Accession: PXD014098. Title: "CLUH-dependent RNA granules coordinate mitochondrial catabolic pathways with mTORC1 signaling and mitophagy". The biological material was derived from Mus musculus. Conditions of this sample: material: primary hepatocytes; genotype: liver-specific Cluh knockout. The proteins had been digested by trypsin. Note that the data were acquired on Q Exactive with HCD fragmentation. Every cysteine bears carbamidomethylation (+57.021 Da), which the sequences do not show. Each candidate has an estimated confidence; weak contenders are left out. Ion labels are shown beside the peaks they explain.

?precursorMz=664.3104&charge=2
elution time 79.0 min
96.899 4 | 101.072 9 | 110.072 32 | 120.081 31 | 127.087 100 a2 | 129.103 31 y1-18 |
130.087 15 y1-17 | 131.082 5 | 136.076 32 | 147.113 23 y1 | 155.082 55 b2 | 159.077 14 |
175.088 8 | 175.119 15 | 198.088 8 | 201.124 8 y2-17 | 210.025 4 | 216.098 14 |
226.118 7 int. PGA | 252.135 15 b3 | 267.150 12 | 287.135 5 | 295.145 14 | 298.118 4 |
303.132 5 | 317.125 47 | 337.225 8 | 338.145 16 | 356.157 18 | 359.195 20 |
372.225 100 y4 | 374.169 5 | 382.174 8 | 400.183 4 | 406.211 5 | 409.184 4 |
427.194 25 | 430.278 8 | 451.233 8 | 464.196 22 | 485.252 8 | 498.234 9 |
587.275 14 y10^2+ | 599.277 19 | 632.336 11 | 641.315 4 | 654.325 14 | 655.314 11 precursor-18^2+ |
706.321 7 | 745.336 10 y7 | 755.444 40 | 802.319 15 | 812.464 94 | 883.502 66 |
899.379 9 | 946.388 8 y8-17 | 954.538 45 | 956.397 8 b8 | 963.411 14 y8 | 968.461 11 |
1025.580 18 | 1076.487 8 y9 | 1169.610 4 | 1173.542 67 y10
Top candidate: GPPLW[Dioxidation]EEDPGAK
Assignment confidence: fairly high
Modified residues: dioxidation on W5 | Molecular formula: C59H86N14O21 | Mass error: -2.2 ppm | Share of listed intensity explained: 38% | Cleavages seen: 6 of 11 | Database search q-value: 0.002 | Protein's organism: Mus musculus | Measured neutral mass: 1326.606 Da